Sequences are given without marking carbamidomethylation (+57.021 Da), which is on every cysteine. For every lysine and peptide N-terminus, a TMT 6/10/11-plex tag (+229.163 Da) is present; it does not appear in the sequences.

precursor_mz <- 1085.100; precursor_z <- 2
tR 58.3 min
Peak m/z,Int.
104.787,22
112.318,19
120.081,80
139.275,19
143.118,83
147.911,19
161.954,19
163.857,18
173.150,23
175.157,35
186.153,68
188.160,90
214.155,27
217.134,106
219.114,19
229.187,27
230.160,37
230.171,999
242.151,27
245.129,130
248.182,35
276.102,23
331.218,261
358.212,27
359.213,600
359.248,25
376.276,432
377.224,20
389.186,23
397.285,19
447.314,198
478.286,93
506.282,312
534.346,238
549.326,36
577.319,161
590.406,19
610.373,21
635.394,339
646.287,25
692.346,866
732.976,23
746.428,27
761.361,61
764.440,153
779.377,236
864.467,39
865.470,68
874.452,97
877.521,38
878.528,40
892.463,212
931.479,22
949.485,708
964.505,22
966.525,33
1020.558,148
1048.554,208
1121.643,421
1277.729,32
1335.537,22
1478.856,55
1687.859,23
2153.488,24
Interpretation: EFADSLGVPFLETSAK
Confidence in the match: 99%
Mods: only the fixed ones
Formula: C94[13C]8H159N19[15N]2O30
Calculated monoisotopic mass: 2168.1771 Da
Cleavages seen: 14 of 15
Source protein: Ras-related protein Rab-1B (Rab1b, Q9D1G1)
Residues: 138-153
Organism: Mus musculus
Observed mass: 2168.185 Da
Matched peaks:
120.08  immonium F
217.13  int(PF-CO)
219.11  int(FA)
230.17  intact tag
245.13  int(PF)
331.22  a1
358.21  int(PFL)
359.21  b1
359.25  y1-NH3
376.28  y1
447.31  y2
478.29  a2
506.28  b2
534.35  y3
549.33  a3
577.32  b3
635.39  y4
692.35  b4
746.43  y5-H2O
764.44  y5
779.38  b5
864.47  a6
874.45  b6-H2O
877.52  y6
878.53  y6 isotope
892.46  b6
931.48  b7-H2O
949.49  b7
1020.56  a8
1048.55  b8
1121.64  y8
1277.73  y10

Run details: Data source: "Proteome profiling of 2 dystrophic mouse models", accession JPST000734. The sample derives from Mus musculus. Sample details: strain: C57BL/6 background; material: tibialis anterior muscle; health: mixed: healthy and Duchenne muscular dystrophy models; time: 16 weeks of age; multiplexed genotypes: wild type, mdx, mdx52 (3 mice each); fraction: IEF fraction 72. Protein digestion was performed with trypsin. The instrument in this experiment was Q Exactive; ions were fragmented by HCD.